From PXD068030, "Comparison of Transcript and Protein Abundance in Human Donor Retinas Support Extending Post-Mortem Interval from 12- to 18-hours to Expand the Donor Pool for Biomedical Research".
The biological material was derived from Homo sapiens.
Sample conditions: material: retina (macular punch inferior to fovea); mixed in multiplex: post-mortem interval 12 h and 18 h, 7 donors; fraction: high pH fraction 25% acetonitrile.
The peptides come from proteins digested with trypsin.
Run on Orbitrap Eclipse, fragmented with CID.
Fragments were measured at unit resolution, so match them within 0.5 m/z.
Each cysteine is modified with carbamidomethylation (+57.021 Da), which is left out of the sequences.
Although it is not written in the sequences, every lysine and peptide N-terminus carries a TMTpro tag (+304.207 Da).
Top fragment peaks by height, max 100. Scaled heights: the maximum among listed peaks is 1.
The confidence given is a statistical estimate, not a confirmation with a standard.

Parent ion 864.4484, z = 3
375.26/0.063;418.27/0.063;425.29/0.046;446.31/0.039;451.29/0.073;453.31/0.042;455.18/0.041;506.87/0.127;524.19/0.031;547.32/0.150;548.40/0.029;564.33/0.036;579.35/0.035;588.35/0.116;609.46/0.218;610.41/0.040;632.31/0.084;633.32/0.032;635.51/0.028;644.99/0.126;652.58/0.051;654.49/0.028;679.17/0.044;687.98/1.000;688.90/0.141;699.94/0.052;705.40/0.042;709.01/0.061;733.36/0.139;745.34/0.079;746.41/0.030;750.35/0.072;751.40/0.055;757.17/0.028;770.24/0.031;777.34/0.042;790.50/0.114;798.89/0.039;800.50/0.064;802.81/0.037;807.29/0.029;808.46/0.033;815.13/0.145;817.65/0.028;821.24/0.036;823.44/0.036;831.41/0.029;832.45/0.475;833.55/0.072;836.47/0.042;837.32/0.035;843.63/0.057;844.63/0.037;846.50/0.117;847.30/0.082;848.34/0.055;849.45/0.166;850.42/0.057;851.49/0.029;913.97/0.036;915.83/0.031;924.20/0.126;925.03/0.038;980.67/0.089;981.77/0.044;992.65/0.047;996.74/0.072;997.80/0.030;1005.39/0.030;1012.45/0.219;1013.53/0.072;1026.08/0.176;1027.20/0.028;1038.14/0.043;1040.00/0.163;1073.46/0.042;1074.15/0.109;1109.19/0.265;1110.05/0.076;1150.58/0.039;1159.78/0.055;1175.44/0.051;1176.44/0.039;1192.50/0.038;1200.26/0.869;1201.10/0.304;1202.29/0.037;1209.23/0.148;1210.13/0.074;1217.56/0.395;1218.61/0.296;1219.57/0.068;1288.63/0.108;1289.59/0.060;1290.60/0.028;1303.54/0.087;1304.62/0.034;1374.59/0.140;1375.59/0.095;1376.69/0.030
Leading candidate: GTTEGVYYQAPDFLLDAATVR - confident
Modified residues: only the fixed ones; Mass error: -0.2 ppm; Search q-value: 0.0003; Observed mass: 2590.323 Da; Order not fixed by the main ion series: G1-T3, E4-G5, P11-L14, D16-A17, T19-V20
Fragment matches: 375.26 y3, 446.31 y4, 632.31 y6, 745.34 y7, 1217.56 y11, 609.46 y11 2+, 1288.63 y12, 644.99 y12 2+, 790.50 y14 2+, 564.33 b3, 750.35 b5, 849.45 b6, 1012.45 b7, 506.87 b7 2+, 1175.44 b8, 588.35 b8 2+, 1303.54 b9, 1374.59 b10, 687.98 b10 2+, 924.20 b14 2+, 980.67 b15 2+, 1109.19 b18 2+, 1209.23 b20 2+, 831.41 b6-H2O, 1200.26 b20-H2O 2+, 633.32 y6 13C, 746.41 y7 13C, 850.42 b6 13C, 1013.53 b7 13C, 1176.44 b8 13C, 1218.61 y11 13C, 1289.59 y12 13C, 1304.62 b9 13C, 1375.59 b10 13C